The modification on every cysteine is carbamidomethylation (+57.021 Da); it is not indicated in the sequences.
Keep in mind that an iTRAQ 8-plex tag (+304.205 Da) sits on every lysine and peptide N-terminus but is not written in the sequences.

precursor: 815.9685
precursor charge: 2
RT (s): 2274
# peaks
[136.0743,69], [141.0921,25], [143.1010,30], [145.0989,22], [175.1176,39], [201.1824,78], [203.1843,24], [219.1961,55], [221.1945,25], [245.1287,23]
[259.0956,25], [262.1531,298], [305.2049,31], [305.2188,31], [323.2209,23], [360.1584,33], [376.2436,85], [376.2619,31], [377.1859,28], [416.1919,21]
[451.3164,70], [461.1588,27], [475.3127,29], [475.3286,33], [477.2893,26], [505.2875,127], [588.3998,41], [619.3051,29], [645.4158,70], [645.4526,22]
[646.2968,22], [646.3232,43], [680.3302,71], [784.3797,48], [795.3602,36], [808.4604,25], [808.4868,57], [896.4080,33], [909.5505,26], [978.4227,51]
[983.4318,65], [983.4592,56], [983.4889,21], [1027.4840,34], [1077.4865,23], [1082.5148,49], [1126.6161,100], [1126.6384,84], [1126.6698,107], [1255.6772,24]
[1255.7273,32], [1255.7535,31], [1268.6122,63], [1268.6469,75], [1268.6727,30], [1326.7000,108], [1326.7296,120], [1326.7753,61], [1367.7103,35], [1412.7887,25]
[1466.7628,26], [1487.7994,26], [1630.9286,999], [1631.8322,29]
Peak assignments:
ion	m/z
y1+ +R	175.1176
y2+ +S	262.1531
y5+ +LED	619.3051
y10+	1126.6384
y11+ +E	1255.6772
b1+ +A	376.2436
b2+ +E	505.2875
a2+	477.2893
parent+	1630.9286
Top hit: AEPVLVVLEDSR
Reliability: 90%
Modifications: only the fixed ones; Elemental formula: C65[13C]7H123N18[15N]O23; Precursor mass error: -1.2 ppm; Intensity explained: 42%; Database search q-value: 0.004; Order not fixed by the main ion series: P3-V7, L8-D10

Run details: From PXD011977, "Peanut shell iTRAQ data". The sample was prepared from Arachis hypogaea. The sample: run type: fraction series; material: shell; extract: high-pH reversed-phase peptide fraction; itraq channels: mixed treatment conditions. The sample was digested using trypsin. Instrument | TripleTOF 5600.